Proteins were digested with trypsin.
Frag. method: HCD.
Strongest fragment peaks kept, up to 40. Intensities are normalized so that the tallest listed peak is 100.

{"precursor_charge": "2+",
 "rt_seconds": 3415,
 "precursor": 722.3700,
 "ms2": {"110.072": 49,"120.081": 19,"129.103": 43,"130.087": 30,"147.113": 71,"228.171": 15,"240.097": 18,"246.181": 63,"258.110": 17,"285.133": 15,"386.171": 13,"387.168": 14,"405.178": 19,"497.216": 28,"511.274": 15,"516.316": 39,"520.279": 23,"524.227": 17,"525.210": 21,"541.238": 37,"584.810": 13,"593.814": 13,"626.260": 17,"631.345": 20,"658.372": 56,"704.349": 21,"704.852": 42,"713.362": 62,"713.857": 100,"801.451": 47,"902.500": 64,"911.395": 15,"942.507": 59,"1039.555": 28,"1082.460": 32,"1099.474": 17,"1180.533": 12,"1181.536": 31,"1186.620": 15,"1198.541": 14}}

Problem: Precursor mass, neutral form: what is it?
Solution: Subtract 1.00728 from the m/z and multiply the result by 2: 1442.725 Da.

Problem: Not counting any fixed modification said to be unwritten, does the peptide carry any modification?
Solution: No, there is none to report.

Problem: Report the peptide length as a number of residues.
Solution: 13 amino acid residues.

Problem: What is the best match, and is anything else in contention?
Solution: QEFHTGIDNGVVK
Assignment confidence: high

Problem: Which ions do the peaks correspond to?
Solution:
| m/z | ion |
|---|---|
| 713.857 | precursor-NH3(2+) |
| 147.113 | y1 |
| 902.500 | y9 |
| 246.181 | y2 |
| 713.362 | precursor-H2O(2+) |
| 110.072 | immonium H |
| 801.451 | y8 |
| 129.103 | y1-H2O |
| 516.316 | y5 |
| 541.238 | b10-H2O(2+) |
| 1082.460 | b10-NH3 |
| 1181.536 | b11-NH3 |
| 130.087 | y1-NH3 |
| 1039.555 | y10 |
| 520.279 | y10(2+) |
| 525.210 | b4-NH3 |
| 631.345 | y6 |
| 120.081 | immonium F |
| 405.178 | b3 |
| 240.097 | b2-H2O |
| 258.110 | b2 |
| 524.227 | b4-H2O |
| 1099.474 | b10 |
| 626.260 | b5-NH3 |
| 285.133 | int(FH) |
| 1186.620 | y11 |
| 911.395 | b8-NH3 |
| 511.274 | y10-H2O(2+) |
| 228.171 | y2-H2O |
| 1198.541 | b11 |
| 387.168 | b3-H2O |
| 386.171 | int(DNGV) |
| 584.810 | y11-H2O(2+) |
| 593.814 | y11(2+) |
| 1180.533 | b11-H2O |